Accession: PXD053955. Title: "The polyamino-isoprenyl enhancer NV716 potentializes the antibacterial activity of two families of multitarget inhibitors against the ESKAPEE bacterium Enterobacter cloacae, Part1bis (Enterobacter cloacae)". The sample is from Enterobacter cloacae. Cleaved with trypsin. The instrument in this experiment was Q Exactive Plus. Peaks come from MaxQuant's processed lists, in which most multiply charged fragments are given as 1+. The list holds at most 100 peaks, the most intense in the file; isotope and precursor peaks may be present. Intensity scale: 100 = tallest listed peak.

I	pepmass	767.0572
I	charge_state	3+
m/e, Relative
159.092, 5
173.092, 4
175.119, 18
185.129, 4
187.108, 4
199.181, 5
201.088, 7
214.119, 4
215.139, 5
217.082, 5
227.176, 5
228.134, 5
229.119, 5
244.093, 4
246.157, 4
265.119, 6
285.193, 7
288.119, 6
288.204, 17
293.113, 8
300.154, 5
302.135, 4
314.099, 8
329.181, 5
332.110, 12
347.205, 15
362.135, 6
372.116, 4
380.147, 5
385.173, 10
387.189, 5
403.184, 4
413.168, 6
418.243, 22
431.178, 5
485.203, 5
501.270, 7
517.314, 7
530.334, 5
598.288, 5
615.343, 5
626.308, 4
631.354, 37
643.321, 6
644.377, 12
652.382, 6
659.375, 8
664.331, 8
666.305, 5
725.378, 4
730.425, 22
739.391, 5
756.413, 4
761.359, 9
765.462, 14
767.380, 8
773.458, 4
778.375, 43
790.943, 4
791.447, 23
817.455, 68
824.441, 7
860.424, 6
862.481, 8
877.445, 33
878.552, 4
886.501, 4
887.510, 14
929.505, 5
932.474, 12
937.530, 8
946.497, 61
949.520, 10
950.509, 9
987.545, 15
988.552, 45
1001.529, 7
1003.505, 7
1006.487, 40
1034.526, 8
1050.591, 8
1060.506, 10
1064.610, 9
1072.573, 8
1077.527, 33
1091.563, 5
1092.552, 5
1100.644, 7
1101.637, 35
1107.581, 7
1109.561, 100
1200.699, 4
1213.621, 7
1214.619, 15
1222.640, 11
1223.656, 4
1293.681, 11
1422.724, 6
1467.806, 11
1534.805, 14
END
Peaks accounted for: 175.119 y1+; 246.157 y2+; 347.205 y3+; 418.243 y4+; 517.314 y5+; 631.354 y6+; 730.425 y7+; 817.455 y8+; 946.497 y9+; 1109.561 y10+; 1222.640 y11+; 1293.681 y12+; 1422.724 y13+; 643.321 y17+++; 285.193 b2+; 501.270 b4+; 664.331 b5+; 778.375 b6+; 877.445 b7+; 1006.487 b8+; 1077.527 b9+; 860.424 b7-NH3+; 1060.506 b9-NH3+; 173.092 internal-AT; 185.129 internal-AI; 187.108 internal-SV; 201.088 internal-EA; 214.119 internal-NV; 217.082 internal-SE; 229.119 internal-VE; 265.119 internal-EY-CO; 293.113 internal-EY; 300.154 internal-VEA; 362.135 internal-SEY-H2O; 380.147 internal-SEY
Top hit: [+43.0058]-LKSEYNVEAIYESVNVATAR (about even) / LK[+43.0058]SEYNVEAIYESVNVATAR (less likely)
These differ only in where the modification sits.
Observed mass: 2298.150 Da